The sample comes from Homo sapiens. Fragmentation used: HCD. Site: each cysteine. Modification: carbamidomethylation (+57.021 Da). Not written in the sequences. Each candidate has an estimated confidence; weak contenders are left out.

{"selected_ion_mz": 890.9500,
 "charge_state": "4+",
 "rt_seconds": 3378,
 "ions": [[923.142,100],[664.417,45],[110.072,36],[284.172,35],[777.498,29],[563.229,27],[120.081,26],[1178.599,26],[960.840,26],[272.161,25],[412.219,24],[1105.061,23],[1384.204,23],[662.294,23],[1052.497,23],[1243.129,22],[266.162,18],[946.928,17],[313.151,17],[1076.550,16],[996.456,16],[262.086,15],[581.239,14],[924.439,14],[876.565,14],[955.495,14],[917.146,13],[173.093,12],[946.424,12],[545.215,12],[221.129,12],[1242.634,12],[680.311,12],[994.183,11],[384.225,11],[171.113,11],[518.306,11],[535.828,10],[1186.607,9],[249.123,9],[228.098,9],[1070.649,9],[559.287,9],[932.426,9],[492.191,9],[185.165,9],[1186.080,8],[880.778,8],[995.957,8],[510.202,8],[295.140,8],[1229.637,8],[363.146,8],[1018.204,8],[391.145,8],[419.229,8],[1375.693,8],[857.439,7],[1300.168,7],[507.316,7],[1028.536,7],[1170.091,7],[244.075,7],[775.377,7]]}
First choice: CTFTAVIPTNVFGPHDNFNIEDGHVLPGLIHK as its M+1 isotope
Certainty: probable
Modifications: only the fixed ones
Elemental formula: C162H243N43O46S
Backbone bonds with an ion: 14 of 31
Neutral mass: 3559.771 Da (M+1 peak)
Order not shown by the fragments: C1-T2, F3-T4, P8-V11, P14-D22, P27-I30, H31-K32
Labelled peaks: {"284.172": "y2+", "664.417": "y6+", "777.498": "y7+", "876.565": "y8+", "507.316": "y9++", "1070.649": "y10+", "535.828": "y10++", "1076.550": "y19++", "1105.061": "y20++", "1178.599": "y21++", "1384.204": "y25++", "923.142": "y25+++", "960.840": "y26+++", "262.086": "b2+", "510.202": "b4+", "581.239": "b5+", "680.311": "b6+", "266.162": "y2-H2O+", "1170.091": "y21-NH3++", "1375.693": "y25-NH3++", "244.075": "b2-H2O+", "391.145": "b3-H2O+", "492.191": "b4-H2O+", "563.229": "b5-H2O+", "662.294": "b6-H2O+", "775.377": "b7-H2O+", "1186.607": "b11-H2O+", "171.113": "internal AV", "173.093": "internal TA", "221.129": "internal TF-CO", "249.123": "internal TF", "272.161": "internal TAV", "295.140": "internal PTN-H2O", "313.151": "internal PTN", "412.219": "internal PTNV", "419.229": "internal FTAV", "518.306": "internal PGLIH", "559.287": "internal PTNVF", "110.072": "H immonium", "120.081": "F immonium"}